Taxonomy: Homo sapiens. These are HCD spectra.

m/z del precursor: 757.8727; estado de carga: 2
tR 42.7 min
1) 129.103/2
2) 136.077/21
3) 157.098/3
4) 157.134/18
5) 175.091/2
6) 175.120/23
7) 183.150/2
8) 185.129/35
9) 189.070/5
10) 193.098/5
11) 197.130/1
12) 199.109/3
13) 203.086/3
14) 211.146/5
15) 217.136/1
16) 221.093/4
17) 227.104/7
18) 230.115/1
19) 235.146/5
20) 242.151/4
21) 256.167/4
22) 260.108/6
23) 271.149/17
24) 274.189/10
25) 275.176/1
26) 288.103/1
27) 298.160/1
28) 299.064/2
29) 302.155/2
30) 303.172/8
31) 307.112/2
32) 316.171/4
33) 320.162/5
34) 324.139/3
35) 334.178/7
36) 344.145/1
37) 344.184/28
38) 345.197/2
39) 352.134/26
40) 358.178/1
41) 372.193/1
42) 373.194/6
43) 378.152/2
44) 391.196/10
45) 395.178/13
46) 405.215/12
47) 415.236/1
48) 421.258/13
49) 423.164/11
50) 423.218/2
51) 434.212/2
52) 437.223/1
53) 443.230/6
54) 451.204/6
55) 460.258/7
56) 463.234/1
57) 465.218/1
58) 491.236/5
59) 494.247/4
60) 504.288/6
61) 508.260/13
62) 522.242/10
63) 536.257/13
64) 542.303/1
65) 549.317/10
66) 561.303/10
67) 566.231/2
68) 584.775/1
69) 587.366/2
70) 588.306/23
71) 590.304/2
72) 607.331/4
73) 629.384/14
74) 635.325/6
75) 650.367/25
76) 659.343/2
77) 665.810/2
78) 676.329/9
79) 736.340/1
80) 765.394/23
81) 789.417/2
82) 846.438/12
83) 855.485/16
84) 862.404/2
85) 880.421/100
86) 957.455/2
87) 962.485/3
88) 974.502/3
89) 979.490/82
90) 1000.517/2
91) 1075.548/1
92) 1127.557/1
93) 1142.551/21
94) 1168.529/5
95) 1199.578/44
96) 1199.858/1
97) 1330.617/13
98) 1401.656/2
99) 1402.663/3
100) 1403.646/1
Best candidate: IAMGYVDDTQFVR
Probability: 0.99
PTMs: none | Elemental formula: C67H103N17O21S | Explained intensity: 63% | Protein's organism: Homo sapiens | Observed mass: 1513.731 Da
Interpreted peaks: y7 at 880.421 | y8 at 979.490 | y10 at 1199.578 | b2 at 185.129 | internal MGY at 352.134 | y5 at 650.367 | y6 at 765.394 | y1 at 175.120 | Imm-Y at 136.077 | y9 at 1142.551 | a2 at 157.134 | a5 at 508.260 | y11 at 1330.617 | b5 at 536.257 | y3 at 421.258 | y4 at 549.317 | y2 at 274.189 | b4 at 373.194 | b6 at 635.325 | internal MGYV at 451.204 | internal AMG at 260.108 | internal MG at 189.070 | internal GYV at 320.162 | internal GY-CO at 193.098 | b3 at 316.171 | a6 at 607.331 | internal GY at 221.093 | internal AM at 203.086 | internal AM-CO at 175.091 | a4 at 345.197 | y7-H2O at 862.404 | y11++ at 665.810 | y12 at 1401.656 | b3-H2O at 298.160 | internal TQ at 230.115